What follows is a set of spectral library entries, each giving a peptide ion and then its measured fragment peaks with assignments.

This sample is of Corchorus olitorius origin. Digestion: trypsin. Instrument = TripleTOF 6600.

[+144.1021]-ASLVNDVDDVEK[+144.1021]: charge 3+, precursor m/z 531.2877
113.098 9
187.106 17
187.132 9
188.152 22 a1
230.200 9
230.226 9
291.210 49 y1
291.240 22
303.182 22 b2
320.192 13
388.275 13 a3
402.252 26 y2-H2O
415.258 13
416.259 100 b3
416.306 10
420.252 39 y2
487.333 22 a4
515.323 31 b4
519.321 23 y3
520.315 4 y3 isotope
542.682 9
610.329 9
628.370 9
629.383 35 b5
634.353 22 y4
635.346 3 y4 isotope
635.388 9
727.380 9 b6-NH3
744.394 33 b6
745.388 7 b6 isotope
749.371 56 y5
749.438 9
778.430 13
778.479 9
795.508 9
811.387 9
849.477 9
871.542 9
871.614 4
963.512 9 y7
1024.465 4
1056.446 4 b9-NH3
1073.563 9 b9
1075.507 4
1083.549 4
1106.581 4
1117.484 4
1124.636 4
1337.718 9
1360.683 4
1377.742 4
P(correct): 99%

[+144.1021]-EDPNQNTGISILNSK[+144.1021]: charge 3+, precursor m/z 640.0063
113.062 33
131.084 49
133.075 66
159.088 66
161.093 49
188.111 33
215.155 49
267.174 33
285.141 49
314.899 33
375.716 33
378.258 82 y2
389.182 82 b2
396.183 33
437.275 49
460.810 33
463.222 49
492.270 49
503.302 33
519.339 33
573.310 33
588.370 33 y4-NH3
589.331 33
591.210 33
605.391 69 y4
697.595 33
709.393 33
718.476 49 y5
727.433 33
728.304 49
728.358 33 b5
729.330 33
772.286 33
805.469 100 y6
812.360 33
845.482 33
889.485 33
909.474 33
923.067 33
926.426 33 b7-NH3
963.409 16
963.456 16
1000.364 16
1000.443 66 b8
1001.488 33
1081.472 16
1081.536 16
1086.192 33
1123.503 33
1126.579 33
1180.484 14
1190.687 14 y10
1203.520 14
1240.511 16
1240.605 16
1296.560 14
1391.730 15
P(correct): 99%

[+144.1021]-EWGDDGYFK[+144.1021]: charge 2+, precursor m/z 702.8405
110.068 30
136.072 30
145.105 80 tag ion
174.146 40
229.168 30
245.139 30
274.153 91 b1
291.215 100 y1
332.129 21
371.233 20
378.240 70
378.286 30
415.198 30
438.304 40
460.229 20 b2
517.249 20 b3
551.121 20
552.673 20
557.325 20
601.334 20 y3
601.388 20
612.353 20
641.324 20 y4-NH3
658.359 51 y4
663.797 20
666.297 20
740.414 20
747.256 10
747.315 50 b5
756.375 20 y5-NH3
773.379 20 y5
774.436 20
796.284 10
796.356 10
804.333 23 b6
862.481 23
1096.446 20 b8-H2O
1129.459 10
1129.521 10
1242.567 20
1395.624 8
1414.470 8
1554.848 8
1588.899 9
P(correct): 99%

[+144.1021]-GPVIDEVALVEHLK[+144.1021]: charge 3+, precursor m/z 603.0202
130.046 12
145.111 19 tag ion
169.131 25
244.167 12
245.075 19 DE internal
245.105 12
283.222 13
291.212 64 y1
370.252 25 a3
398.248 56 b3
404.299 74 y2
405.292 19
414.287 19
425.240 19 PVID internal
477.307 25 y7++
483.303 19
483.368 13
502.323 19
524.919 25
541.345 49 y3
541.397 19
561.312 19
626.374 31 b5
670.412 56 y4
711.410 12
711.460 19
727.385 19
755.395 100 b6
755.458 20
769.467 43 y5
847.998 12
848.052 12
854.470 58 b7
855.486 8 b7 isotope
882.556 31 y6
907.439 12
923.493 12
924.517 12
925.505 50 b8
926.440 6
953.559 6
953.609 12 y7
1037.569 6
1037.628 6
1326.840 5
1387.666 5
1410.780 5
1770.029 5
P(correct): 99%